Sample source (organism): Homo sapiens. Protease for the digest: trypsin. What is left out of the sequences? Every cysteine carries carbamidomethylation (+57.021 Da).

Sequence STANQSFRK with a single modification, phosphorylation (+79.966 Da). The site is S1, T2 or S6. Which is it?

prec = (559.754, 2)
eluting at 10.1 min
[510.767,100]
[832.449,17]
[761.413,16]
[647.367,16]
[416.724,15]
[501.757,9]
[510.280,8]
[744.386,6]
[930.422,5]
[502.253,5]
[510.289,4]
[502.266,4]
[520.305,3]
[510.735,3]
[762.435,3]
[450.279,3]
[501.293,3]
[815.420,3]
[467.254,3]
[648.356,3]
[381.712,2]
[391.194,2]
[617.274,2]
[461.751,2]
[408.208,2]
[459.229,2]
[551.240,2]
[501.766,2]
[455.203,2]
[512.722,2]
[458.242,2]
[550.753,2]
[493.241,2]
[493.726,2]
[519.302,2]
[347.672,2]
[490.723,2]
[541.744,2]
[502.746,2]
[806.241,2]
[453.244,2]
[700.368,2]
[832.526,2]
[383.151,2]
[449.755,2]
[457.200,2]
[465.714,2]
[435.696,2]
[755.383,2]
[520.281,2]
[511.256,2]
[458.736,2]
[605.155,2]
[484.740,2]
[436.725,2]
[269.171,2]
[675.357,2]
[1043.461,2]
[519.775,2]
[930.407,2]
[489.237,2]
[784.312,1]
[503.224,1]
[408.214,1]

The observation of y7++ at 465.714, y4+ at 617.274 and y7+ at 930.422 is consistent with S6 and inconsistent with T2. The modification must be on S6, not on S1, to fit y7++ at 465.714, y4+ at 617.274 and y7+ at 930.422. The site is S6, that is, STANQS[Phospho]FRK.

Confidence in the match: 0.99
Fragment assignments:
450.279 → y3+
617.274 → y4+
930.422 → y7+
465.714 → y7++
519.302 → y4-H3PO4+
647.367 → y5-H3PO4+
761.413 → y6-H3PO4+
832.449 → y7-H3PO4+
416.724 → y7-H3PO4++
457.200 → y7-NH3++
467.254 → y8-H3PO4++
510.767 → p-H3PO4++
550.753 → p-H2O++
551.240 → p-NH3++